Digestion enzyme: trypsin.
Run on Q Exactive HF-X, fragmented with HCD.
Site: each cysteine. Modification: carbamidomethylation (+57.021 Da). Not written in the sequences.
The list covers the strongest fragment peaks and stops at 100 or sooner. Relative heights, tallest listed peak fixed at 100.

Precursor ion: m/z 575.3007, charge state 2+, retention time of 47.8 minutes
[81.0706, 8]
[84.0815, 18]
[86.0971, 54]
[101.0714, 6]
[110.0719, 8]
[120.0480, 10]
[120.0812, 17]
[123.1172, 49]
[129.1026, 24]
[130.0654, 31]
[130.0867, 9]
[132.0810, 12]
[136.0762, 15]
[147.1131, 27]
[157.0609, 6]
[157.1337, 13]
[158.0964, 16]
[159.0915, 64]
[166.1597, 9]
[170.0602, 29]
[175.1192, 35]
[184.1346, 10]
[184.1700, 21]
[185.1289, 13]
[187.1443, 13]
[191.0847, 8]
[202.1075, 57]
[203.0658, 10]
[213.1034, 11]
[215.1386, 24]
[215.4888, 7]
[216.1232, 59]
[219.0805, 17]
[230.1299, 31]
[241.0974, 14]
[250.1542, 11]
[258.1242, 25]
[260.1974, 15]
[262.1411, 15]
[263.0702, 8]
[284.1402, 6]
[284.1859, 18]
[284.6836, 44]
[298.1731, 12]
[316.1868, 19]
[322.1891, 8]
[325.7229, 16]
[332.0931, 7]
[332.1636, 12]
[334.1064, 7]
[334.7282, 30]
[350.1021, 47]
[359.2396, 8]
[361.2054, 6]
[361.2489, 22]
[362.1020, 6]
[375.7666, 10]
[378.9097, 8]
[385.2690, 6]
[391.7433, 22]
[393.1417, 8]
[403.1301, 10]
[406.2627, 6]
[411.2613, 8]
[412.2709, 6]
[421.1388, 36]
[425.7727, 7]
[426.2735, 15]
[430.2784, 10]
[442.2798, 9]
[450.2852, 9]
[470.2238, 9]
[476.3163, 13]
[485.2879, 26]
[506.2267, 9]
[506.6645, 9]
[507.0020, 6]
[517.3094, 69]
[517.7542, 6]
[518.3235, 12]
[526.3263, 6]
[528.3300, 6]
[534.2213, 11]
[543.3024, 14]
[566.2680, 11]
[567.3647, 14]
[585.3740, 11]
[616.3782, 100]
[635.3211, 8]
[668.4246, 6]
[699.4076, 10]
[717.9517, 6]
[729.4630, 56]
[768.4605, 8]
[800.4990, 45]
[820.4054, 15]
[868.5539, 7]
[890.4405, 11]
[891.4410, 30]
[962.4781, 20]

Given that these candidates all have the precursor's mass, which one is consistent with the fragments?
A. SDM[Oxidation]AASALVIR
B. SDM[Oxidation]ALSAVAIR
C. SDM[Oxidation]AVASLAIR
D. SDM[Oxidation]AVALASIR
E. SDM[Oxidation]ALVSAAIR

Answer: E

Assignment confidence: high, 99%
Marked peaks: y1 +R at 175.12; y3 +AI at 359.24; y4 +A at 430.28; y5 +S at 517.31; y6 +V at 616.38; y7 +L at 729.46; y8 +A at 800.50; b2 +SD at 203.07; b3 +M[Oxidation] at 350.10; b4 +A at 421.14; b5 +L at 534.22; y5-H2O++ at 250.15; y8-H2O++ at 391.74; b3-H2O at 332.09; b4-H2O at 403.13; b5-CH4SO at 470.22; a4 at 393.14; a5 at 506.23; prec-CH4SO++ at 543.30; int M[Oxidation]AL at 332.16; int DM[Oxidation]A at 334.11; immonium L/I at 86.10